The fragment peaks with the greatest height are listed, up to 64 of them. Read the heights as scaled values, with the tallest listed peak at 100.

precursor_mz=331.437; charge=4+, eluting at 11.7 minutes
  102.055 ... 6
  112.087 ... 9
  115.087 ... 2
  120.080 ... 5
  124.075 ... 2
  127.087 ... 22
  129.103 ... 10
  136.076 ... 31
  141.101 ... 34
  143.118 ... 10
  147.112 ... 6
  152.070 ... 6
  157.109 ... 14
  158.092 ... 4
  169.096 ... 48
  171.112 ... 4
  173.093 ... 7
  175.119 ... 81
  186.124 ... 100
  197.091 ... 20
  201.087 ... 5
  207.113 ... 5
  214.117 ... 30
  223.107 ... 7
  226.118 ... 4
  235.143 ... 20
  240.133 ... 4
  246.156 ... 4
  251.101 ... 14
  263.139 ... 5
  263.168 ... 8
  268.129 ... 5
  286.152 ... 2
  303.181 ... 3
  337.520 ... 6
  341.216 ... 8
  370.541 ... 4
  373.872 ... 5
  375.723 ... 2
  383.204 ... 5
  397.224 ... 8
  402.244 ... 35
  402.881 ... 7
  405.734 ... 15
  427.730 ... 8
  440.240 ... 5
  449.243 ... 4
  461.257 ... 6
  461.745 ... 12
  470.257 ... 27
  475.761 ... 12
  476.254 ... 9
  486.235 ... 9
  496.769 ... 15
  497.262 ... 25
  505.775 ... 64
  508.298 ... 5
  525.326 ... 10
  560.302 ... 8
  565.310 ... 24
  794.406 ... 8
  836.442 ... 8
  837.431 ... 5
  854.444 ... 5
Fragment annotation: 175.12 y(1); 525.33 y(4); 263.17 y(4)(2+); 341.22 y(5)(2+); 405.73 y(6)(2+); 470.26 y(7)(2+); 505.78 y(8)(2+); 337.52 y(8)(3+); 370.54 y(9)(3+); 214.12 b(2); 496.77 b(9)(2+); 157.11 y(1)-18; 158.09 y(1)-17; 508.30 y(4)-17; 397.22 y(6)-17(2+); 461.26 y(7)-18(2+); 461.75 y(7)-17(2+); 497.26 y(8)-17(2+); 197.09 b(2)-17; 186.12 a(2); 143.12 VA-28 internal; 171.11 VA internal; 173.09 AE-28 internal; 201.09 AE internal; 286.15 ER internal; 383.20 ERP internal; 102.06 immonium E; 112.09 immonium R-17
Leading candidate: VNVAEERPPRR 99%
Modifications: none; Matched intensity: 57%; Bonds covered: 8 of 10; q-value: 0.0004; Neutral mass: 1321.719 Da

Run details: Sample source (organism): Arabidopsis thaliana. Sample conditions: strain: Col-0; material: seedling nuclei; time: 15-day-old seedlings; medium: MS medium with 1% sucrose; extract: nuclear protein extract. Protease used: trypsin. Acquisition instrument: Q Exactive Plus.